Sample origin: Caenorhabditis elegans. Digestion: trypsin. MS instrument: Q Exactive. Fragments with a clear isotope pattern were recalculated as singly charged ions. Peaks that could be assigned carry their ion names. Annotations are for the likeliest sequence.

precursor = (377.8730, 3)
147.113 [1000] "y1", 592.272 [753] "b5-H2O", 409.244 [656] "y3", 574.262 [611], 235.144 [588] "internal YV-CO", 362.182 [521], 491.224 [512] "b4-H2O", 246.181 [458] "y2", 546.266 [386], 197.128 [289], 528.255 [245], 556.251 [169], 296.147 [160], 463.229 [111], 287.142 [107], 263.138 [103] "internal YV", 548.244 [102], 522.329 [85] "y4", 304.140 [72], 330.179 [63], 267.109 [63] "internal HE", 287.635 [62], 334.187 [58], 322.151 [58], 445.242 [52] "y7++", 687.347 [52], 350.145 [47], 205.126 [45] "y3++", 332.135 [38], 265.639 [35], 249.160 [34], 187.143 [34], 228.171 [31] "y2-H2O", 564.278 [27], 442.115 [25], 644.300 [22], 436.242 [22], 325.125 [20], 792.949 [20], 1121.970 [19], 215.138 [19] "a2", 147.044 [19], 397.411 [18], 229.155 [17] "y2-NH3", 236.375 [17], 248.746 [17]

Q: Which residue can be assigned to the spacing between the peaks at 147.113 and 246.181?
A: Here the gap is 99.068, a match for valine (V) with its residue mass of 99.068.

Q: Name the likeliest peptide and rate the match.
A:
1. EIHETLYVK | secure, 99%

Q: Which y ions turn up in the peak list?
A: y1, y2, y3, y4 and y7.

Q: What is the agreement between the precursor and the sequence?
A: Taking 377.8730 as the calculated m/z, the error equals 0.0 ppm.